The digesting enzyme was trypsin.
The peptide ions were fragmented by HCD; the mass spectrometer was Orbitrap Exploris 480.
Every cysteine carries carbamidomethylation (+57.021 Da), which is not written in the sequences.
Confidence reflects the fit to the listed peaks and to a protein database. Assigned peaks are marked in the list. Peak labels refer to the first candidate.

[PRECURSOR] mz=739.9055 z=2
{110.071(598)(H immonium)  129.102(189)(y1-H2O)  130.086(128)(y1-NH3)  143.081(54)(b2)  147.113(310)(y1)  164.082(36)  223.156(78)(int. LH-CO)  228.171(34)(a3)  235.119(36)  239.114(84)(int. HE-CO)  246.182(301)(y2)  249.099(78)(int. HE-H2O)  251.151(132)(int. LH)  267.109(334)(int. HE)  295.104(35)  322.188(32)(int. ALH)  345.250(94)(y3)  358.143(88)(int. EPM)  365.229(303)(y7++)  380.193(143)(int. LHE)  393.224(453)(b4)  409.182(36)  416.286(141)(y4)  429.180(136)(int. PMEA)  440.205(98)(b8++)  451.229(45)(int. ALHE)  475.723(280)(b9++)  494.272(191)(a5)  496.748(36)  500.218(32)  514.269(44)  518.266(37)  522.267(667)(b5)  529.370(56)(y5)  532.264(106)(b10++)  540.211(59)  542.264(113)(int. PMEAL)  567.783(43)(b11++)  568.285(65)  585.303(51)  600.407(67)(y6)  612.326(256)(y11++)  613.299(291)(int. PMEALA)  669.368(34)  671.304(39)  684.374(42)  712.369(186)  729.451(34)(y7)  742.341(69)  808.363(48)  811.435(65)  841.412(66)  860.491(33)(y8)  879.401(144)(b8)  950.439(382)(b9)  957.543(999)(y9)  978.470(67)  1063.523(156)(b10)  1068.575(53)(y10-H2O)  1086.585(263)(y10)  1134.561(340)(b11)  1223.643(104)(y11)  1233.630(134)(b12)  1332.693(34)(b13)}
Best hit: AALHEPMEALAVVK
Match confidence: 99%
Elemental formula: C66H111N17O19S
Calculated mass: 1477.7963 Da
Precursor mass error: +0.1 ppm
Backbone bonds with an ion: 12 of 13
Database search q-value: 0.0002
Observed mass: 1477.796 Da
Residues whose order the peaks leave open: none